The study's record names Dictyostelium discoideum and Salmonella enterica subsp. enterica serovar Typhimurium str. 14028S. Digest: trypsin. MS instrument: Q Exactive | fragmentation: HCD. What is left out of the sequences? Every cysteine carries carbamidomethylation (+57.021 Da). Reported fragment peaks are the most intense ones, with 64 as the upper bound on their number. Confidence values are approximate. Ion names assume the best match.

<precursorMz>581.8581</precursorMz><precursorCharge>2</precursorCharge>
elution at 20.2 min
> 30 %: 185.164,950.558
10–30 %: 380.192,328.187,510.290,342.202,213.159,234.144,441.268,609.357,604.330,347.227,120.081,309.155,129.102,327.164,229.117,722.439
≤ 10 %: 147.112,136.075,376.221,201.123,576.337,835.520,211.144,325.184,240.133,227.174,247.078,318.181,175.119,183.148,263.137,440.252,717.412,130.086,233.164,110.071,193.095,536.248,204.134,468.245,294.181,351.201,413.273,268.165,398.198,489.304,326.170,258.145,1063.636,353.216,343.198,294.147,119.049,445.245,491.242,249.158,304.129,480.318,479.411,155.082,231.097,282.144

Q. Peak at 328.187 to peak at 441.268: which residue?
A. The match is leucine or isoleucine (L/I): gap 113.081, residue mass 113.084.

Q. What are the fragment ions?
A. 147.11 (y_1), 234.14 (y_2), 347.23 (y_3), 510.29 (y_4), 609.36 (y_5), 722.44 (y_6), 835.52 (y_7), 950.56 (y_8), 1063.64 (y_9), 213.16 (b_2), 328.19 (b_3), 441.27 (b_4), 129.10 (y_1-H2O), 130.09 (y_1-NH3), 185.16 (a_2), 413.27 (a_4), 201.12 (int. IS), 227.17 (int. LL), 229.12 (int. ID), 263.14 (int. VY), 342.20 (int. IDL), 376.22 (int. LVY), 489.30 (int. LLVY), 136.08 (imm(Y))

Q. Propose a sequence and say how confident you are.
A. VIDLLVYISK (99%)

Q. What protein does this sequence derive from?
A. Glyceraldehyde-3-phosphate dehydrogenase (gpdA, Q94469, Dictyostelium discoideum), residues 324 to 333.

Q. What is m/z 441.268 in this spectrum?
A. Identity of m/z 441.268: b_4 - the first 4 residues (VIDL), charge 1+.

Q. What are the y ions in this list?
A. y1, y2, y3, y4, y5, y6, y7, y8 and y9.

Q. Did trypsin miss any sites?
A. Zero.